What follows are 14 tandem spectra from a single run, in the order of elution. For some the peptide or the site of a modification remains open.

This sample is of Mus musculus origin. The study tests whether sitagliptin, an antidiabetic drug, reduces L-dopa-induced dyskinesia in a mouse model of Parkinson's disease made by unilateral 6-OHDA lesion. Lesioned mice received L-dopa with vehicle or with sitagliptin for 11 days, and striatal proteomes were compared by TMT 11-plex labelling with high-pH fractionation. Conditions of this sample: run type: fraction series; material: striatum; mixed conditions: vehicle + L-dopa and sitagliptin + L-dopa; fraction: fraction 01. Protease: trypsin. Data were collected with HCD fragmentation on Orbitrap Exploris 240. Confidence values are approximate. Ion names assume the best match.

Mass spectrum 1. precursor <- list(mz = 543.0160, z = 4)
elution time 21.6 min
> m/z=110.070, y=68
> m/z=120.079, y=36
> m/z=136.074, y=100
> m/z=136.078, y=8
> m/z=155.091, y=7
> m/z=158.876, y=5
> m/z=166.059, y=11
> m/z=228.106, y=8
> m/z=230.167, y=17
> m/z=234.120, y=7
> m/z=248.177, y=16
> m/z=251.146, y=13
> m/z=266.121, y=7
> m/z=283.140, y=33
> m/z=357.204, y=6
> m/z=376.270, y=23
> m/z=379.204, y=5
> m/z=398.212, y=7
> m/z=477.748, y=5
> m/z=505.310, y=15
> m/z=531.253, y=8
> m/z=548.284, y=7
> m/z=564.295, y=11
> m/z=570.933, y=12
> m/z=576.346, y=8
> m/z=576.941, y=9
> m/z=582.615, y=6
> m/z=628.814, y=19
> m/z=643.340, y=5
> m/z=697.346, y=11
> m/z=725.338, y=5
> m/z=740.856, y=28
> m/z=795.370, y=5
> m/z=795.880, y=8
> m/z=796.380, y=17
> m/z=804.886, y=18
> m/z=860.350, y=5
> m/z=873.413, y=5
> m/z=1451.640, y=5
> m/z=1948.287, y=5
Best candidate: no reliable match
Precursor neutral mass: 2168.035 Da

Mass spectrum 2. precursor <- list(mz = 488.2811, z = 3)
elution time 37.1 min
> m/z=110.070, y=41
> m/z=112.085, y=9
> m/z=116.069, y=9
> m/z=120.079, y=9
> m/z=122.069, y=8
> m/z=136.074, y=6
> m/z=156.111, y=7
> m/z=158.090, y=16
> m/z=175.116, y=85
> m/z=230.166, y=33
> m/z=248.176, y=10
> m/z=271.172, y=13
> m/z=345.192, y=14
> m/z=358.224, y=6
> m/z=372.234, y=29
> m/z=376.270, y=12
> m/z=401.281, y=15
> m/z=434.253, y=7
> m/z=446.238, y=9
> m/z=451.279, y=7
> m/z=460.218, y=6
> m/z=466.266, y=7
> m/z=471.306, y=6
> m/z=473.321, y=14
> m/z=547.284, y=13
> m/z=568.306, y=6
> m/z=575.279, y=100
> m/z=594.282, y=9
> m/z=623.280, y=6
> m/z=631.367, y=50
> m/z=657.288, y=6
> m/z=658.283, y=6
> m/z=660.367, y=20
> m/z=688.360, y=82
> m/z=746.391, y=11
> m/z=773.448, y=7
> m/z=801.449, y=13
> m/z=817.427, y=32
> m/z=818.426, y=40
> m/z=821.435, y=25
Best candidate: none found
Precursor neutral mass: 1461.821 Da

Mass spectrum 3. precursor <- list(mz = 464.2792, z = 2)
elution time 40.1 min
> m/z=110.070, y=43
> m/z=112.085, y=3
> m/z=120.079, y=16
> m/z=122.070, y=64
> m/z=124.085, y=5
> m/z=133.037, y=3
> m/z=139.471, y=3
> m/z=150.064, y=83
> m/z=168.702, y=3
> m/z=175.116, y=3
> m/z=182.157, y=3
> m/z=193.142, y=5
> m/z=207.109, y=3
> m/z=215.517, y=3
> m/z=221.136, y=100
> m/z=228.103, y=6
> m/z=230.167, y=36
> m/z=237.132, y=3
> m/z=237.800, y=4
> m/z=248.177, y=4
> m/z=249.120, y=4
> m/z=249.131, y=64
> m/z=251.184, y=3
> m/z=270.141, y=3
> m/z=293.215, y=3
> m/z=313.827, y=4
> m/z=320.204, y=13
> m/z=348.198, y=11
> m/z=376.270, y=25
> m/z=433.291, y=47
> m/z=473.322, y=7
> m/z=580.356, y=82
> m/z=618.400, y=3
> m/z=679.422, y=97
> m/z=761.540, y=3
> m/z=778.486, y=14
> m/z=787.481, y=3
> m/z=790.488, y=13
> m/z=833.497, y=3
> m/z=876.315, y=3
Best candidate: none found
Precursor neutral mass: 926.544 Da

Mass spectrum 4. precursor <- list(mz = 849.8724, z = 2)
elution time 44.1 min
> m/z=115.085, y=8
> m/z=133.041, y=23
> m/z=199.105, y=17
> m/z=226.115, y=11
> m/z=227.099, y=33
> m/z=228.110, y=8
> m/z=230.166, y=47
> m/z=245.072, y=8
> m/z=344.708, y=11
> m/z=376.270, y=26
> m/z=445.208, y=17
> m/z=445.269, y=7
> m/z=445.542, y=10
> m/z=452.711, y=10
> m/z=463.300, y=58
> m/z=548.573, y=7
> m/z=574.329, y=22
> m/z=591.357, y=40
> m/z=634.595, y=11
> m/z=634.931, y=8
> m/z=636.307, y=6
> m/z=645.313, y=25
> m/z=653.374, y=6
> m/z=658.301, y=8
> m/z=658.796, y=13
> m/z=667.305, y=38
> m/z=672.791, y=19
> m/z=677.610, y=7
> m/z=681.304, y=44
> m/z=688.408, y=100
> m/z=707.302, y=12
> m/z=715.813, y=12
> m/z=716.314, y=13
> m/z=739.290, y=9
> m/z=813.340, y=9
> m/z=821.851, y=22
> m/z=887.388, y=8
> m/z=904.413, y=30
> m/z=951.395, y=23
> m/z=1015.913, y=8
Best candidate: unidentified
Precursor neutral mass: 1697.730 Da

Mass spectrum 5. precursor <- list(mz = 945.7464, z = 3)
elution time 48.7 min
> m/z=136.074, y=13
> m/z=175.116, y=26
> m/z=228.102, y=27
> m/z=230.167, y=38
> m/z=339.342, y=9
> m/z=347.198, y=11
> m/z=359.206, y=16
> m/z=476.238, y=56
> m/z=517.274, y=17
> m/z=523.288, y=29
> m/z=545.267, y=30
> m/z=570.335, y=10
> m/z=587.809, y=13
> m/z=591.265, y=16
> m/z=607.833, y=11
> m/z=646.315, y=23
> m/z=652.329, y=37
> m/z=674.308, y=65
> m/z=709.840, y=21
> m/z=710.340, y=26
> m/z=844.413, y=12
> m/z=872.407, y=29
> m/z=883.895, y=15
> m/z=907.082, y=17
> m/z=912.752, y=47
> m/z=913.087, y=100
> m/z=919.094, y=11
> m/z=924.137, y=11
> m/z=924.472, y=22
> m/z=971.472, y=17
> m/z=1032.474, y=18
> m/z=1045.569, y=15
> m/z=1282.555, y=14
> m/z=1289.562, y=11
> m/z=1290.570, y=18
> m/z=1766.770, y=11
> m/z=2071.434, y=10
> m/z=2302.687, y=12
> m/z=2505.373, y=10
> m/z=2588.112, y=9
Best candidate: no confident match
Precursor neutral mass: 2834.217 Da

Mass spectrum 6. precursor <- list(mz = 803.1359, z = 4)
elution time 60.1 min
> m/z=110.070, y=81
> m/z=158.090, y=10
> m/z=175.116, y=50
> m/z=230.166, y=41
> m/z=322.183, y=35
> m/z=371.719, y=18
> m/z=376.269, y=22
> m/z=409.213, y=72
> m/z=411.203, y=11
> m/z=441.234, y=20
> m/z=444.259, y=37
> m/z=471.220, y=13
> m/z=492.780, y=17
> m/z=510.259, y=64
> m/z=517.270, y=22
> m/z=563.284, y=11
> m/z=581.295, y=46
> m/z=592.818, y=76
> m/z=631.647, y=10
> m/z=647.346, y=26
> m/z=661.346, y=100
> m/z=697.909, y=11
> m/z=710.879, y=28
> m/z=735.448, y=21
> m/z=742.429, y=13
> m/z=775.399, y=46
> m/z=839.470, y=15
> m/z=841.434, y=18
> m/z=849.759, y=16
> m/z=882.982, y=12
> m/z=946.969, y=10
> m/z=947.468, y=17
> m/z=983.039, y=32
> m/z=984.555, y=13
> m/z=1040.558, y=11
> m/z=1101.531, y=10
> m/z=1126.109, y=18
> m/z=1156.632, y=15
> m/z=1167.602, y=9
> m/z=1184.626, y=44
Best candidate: not identified
Precursor neutral mass: 3208.514 Da

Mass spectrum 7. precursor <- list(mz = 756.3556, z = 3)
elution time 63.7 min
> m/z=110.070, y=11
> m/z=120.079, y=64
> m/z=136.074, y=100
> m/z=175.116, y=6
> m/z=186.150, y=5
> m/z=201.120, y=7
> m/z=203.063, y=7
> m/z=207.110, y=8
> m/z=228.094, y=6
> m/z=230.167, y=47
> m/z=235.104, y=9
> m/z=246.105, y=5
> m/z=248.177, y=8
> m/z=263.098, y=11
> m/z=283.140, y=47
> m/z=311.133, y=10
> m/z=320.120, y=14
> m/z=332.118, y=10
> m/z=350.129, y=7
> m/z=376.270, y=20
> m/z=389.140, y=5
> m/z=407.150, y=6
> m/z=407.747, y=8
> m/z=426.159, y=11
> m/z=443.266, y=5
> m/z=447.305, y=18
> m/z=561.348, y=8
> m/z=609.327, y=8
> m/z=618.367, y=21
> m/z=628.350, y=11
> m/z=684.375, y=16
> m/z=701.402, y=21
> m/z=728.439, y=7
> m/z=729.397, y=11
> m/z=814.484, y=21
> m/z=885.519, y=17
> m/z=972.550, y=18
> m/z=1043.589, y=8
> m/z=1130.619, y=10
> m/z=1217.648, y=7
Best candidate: no peptide assigned
Precursor neutral mass: 2266.045 Da

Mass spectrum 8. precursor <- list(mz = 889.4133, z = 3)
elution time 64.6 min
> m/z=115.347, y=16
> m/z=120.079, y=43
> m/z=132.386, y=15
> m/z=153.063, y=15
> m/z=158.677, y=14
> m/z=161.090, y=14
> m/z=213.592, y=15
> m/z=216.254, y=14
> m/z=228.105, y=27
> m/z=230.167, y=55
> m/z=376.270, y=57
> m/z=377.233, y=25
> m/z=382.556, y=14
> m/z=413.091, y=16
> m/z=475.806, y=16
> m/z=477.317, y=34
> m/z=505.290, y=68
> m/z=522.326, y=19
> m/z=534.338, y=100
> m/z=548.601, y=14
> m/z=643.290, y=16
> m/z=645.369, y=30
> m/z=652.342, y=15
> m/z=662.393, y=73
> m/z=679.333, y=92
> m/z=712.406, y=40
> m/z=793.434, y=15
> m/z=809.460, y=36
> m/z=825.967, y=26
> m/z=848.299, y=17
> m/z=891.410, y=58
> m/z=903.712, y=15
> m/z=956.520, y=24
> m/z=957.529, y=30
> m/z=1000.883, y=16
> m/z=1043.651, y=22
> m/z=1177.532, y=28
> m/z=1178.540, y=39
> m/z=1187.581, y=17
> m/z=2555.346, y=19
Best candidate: unknown
Precursor neutral mass: 2665.218 Da

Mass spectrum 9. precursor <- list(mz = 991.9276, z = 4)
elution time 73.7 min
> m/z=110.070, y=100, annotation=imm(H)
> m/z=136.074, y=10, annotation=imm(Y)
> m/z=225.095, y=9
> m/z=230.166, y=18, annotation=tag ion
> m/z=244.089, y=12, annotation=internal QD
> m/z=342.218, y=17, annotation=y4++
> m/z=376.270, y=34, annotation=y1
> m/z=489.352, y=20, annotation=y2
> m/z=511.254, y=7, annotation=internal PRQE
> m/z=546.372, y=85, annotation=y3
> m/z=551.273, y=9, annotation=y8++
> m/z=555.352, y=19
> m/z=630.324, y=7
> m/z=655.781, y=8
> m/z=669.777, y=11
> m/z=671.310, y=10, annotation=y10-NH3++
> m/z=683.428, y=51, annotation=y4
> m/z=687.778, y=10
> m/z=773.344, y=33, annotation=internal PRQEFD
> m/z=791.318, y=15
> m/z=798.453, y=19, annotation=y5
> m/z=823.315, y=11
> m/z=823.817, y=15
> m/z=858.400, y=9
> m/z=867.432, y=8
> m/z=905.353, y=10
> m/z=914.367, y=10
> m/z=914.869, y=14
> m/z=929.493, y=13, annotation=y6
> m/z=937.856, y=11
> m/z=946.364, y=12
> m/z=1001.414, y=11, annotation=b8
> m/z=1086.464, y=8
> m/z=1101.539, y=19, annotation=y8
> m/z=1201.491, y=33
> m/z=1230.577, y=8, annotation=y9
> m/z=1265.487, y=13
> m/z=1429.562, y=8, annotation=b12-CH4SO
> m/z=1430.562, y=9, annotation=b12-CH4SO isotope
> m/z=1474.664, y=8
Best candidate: (ac)-ADPRQEFDTM(ox)EDHAGDYTLLQDQEGDMDHGLK(tmt)
How sure: highly likely, 90%
Also possible: none in contention
Cleavages seen: 9 of 31
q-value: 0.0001
Precursor neutral mass: 3963.681 Da
Order not fixed by the main ion series: A1-D8, T9-Q23, G25-D26

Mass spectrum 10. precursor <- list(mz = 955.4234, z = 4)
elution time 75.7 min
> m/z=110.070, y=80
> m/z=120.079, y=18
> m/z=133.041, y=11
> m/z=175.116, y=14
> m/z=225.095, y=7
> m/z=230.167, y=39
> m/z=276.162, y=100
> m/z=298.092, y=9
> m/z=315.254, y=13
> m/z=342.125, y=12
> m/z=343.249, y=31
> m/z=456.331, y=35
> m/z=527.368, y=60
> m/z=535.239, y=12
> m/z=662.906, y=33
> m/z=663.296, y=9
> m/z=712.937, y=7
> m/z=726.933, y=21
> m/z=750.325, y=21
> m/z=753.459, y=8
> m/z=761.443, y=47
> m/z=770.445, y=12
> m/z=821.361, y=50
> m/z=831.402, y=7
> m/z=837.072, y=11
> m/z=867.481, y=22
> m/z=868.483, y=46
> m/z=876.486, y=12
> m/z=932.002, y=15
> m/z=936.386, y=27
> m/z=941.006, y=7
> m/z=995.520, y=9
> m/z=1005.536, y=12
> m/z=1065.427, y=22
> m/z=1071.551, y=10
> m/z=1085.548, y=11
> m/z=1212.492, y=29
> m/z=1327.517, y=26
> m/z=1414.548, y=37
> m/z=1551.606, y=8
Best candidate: no reliable match
Precursor neutral mass: 3817.664 Da

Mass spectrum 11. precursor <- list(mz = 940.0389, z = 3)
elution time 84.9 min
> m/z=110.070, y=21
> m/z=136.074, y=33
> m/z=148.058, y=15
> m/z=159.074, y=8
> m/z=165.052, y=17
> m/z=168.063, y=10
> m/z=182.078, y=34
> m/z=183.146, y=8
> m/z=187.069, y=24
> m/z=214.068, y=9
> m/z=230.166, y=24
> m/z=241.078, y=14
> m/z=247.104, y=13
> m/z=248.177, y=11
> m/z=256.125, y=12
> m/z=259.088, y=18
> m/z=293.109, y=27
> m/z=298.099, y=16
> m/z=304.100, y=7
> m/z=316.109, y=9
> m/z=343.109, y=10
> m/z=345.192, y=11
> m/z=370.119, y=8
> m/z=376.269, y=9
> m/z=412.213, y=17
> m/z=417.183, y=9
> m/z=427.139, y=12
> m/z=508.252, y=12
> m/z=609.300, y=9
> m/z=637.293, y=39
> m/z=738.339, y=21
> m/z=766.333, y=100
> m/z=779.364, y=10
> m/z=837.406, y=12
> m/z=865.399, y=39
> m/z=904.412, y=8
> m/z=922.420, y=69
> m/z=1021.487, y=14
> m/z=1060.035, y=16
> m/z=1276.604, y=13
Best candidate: not identified
Precursor neutral mass: 2817.095 Da

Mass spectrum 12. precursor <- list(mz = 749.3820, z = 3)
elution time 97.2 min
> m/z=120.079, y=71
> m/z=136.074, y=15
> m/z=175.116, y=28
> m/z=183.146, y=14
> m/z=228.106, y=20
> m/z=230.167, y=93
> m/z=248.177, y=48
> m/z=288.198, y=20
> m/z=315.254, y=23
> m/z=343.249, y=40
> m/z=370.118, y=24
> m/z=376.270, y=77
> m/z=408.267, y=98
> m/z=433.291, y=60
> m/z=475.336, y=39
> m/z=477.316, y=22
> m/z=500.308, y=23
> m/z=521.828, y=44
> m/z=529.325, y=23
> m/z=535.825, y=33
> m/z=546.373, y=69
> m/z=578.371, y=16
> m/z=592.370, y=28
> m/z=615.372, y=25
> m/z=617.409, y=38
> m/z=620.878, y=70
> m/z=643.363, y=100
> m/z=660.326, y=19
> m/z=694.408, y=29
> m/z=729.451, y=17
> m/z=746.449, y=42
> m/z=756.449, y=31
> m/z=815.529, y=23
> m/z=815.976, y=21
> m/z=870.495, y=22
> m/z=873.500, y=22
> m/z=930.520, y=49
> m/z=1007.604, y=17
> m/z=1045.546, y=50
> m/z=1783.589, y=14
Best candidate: no peptide assigned
Precursor neutral mass: 2245.124 Da

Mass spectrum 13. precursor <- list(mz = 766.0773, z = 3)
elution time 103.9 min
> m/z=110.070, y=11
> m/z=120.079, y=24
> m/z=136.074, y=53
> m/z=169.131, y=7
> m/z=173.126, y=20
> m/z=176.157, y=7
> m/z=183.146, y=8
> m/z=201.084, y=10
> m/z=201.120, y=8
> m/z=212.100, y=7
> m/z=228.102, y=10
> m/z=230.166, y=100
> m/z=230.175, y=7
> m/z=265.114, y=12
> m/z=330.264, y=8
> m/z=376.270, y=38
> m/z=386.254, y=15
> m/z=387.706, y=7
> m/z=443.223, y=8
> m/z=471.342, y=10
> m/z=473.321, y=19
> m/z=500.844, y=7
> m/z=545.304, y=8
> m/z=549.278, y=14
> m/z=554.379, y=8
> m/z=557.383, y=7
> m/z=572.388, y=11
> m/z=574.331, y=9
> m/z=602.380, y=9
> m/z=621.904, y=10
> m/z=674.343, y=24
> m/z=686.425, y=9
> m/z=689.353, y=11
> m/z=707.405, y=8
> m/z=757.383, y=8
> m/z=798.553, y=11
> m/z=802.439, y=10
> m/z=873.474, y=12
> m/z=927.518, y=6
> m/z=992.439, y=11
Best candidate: unknown
Precursor neutral mass: 2295.210 Da

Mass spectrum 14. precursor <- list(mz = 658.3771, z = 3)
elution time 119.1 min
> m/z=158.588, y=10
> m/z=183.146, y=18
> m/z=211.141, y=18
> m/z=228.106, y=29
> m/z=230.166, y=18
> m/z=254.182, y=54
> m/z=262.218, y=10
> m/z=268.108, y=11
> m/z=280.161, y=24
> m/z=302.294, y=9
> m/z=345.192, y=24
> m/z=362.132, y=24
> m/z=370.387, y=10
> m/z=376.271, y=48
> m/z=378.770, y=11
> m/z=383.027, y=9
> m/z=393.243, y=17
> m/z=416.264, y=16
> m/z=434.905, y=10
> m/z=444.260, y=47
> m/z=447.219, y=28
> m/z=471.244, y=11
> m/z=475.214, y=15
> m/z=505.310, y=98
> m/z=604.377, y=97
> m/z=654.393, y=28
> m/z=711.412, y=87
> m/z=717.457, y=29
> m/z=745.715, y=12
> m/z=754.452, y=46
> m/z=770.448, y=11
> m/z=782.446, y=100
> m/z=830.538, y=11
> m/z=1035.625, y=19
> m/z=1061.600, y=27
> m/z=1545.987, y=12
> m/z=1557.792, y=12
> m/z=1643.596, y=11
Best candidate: unidentified
Precursor neutral mass: 1972.109 Da